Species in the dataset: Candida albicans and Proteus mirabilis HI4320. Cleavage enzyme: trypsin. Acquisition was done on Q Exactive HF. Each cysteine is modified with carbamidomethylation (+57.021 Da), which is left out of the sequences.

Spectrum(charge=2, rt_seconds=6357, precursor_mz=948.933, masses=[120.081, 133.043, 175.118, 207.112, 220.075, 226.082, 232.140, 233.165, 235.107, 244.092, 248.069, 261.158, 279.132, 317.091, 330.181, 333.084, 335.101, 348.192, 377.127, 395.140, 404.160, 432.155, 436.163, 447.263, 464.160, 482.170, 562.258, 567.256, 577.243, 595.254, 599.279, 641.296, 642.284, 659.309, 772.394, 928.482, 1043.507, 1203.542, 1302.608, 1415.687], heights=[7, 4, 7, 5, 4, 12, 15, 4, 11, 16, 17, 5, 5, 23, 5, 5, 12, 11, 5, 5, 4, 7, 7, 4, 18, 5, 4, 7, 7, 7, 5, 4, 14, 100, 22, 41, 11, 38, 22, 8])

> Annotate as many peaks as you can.
175.118  y1 +R
232.140  y2 +G
562.258  y5 +SNE
659.309  y6 +P
772.394  y7 +I
928.482  y9 +GV
1043.507  y10 +D
1203.542  y11 +C
1302.608  y12 +V
1415.687  y13 +L
248.069  b2 +SC
335.101  b3 +S
482.170  b4 +F
595.254  b5 +L
641.296  y6-H2O
642.284  y6-NH3
317.091  b3-H2O
464.160  b4-H2O
577.243  b5-H2O
220.075  a2
567.256  a5
207.112  int. SF-CO
226.082  int. NE-H2O
233.165  int. FL-CO
235.107  int. SF
244.092  int. NE
261.158  int. FL
330.181  int. SFL-H2O
333.084  int. CDG
348.192  int. SFL
377.127  int. CSF-H2O
395.140  int. CSF
432.155  int. VCDG
447.263  int. SFLV
120.081  imm. F
133.043  imm. C(cam)

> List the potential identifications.
SCSFLVCDGVIPSNEGR (0.99)

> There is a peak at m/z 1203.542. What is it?
Peak at m/z 1203.542, assigned y11: the last 11 residues (CDGVIPSNEGR), charge 1+.

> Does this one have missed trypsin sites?
Missed sites: 0.

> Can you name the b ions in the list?
b2, b3, b4 and b5.

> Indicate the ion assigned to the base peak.
That peak, m/z 659.309, is y6: the last 6 residues (PSNEGR), charge 1+.